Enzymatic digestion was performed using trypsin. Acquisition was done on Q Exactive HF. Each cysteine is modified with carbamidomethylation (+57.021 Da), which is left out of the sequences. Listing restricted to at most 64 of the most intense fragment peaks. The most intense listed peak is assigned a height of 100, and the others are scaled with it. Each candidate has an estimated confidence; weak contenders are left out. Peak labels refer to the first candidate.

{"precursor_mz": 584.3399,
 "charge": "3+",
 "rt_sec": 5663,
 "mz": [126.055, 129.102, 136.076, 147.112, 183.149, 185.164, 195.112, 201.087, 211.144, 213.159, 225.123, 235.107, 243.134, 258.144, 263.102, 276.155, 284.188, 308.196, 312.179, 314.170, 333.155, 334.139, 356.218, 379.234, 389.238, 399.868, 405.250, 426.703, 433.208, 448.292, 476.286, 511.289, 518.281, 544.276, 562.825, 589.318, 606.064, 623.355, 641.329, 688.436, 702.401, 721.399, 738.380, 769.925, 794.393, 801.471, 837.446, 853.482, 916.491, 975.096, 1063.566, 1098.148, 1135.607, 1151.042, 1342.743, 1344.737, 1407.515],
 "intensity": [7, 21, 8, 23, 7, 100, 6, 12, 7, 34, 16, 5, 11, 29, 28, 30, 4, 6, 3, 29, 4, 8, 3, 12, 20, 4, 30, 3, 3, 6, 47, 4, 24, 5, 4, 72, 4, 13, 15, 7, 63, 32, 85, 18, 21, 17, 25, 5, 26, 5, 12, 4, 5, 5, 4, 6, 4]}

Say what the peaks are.
129.102 -> y1-H2O | 147.112 -> y1 | 183.149 -> int(PL-CO) | 185.164 -> a2 | 195.112 -> int(PP) | 201.087 -> int(AE) | 211.144 -> int(PL) | 213.159 -> b2 | 225.123 -> int(EI-H2O) | 235.107 -> int(FD-CO) | 243.134 -> int(EI) | 258.144 -> y2-H2O | 263.102 -> int(FD) | 276.155 -> y2 | 308.196 -> int(PPL) | 314.170 -> int(LAE) | 334.139 -> int(AFD) | 379.234 -> int(PPLA) | 389.238 -> y3 | 405.250 -> int(PPPL) | 433.208 -> int(AFDV) | 476.286 -> int(PPPLA) | 518.281 -> y4 | 544.276 -> int(PLAFD) | 589.318 -> y5 | 623.355 -> int(PPPLAF) | 641.329 -> int(PPLAFD) | 688.436 -> b7 | 702.401 -> y6 | 721.399 -> y13²⁺ | 769.925 -> y14²⁺ | 801.471 -> y7 | 916.491 -> y8 | 1063.566 -> y9 | 1344.737 -> y12

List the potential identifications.
LVPPPLAFDVLAEIEK (99%)

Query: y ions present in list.
y1, y2, y3, y4, y5, y6, y7, y8, y9, y12, y13 and y14.